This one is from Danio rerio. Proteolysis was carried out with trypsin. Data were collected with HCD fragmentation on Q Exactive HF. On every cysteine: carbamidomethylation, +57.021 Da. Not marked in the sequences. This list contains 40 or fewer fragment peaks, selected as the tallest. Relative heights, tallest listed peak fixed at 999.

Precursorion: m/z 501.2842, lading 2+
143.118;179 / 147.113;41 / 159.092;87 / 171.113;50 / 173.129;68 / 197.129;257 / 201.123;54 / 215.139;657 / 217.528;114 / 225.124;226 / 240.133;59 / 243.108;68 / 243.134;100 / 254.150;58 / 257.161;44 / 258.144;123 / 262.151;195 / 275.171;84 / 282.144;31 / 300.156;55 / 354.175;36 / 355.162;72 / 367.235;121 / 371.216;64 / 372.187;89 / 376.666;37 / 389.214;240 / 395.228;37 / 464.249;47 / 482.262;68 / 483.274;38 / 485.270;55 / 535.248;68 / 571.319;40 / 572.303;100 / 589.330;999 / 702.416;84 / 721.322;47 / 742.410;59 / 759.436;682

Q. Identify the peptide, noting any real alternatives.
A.
#1 ELGLSLNQK	confident

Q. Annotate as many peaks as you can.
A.
- y(1) +K, 147.11
- y(2) +Q, 275.17
- y(3) +N, 389.21
- y(5) +SL, 589.33
- y(6) +L, 702.42
- y(7) +G, 759.44
- b(2) +EL, 243.13
- b(3) +G, 300.16
- y(2)-H2O, 257.16
- y(2)-NH3, 258.14
- y(3)-NH3, 372.19
- y(4)-NH3, 485.27
- y(5)-H2O, 571.32
- y(5)-NH3, 572.30
- y(7)-NH3, 742.41
- y(7)-H2O^2, 371.22
- b(2)-H2O, 225.12
- b(3)-H2O, 282.14
- b(4)-H2O, 395.23
- b(5)-H2O, 482.26
- a(2), 215.14
- internal LG-CO, 143.12
- internal LG, 171.11
- internal LS-CO, 173.13
- internal LS, 201.12
- internal NQ, 243.11

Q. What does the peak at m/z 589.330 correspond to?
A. m/z 589.330 is labelled y(5), which refers to the last 5 residues (SLNQK), charge 1+.

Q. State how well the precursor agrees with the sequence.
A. Error -1.5 ppm vs. calculated m/z 501.2849.

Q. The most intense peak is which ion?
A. The peak at m/z 589.330 belongs to y(5), i.e. the last 5 residues (SLNQK), charge 1+.

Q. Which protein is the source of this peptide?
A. Non-selective voltage-gated ion channel VDAC3 (vdac3, B0R197), residues 101 to 109.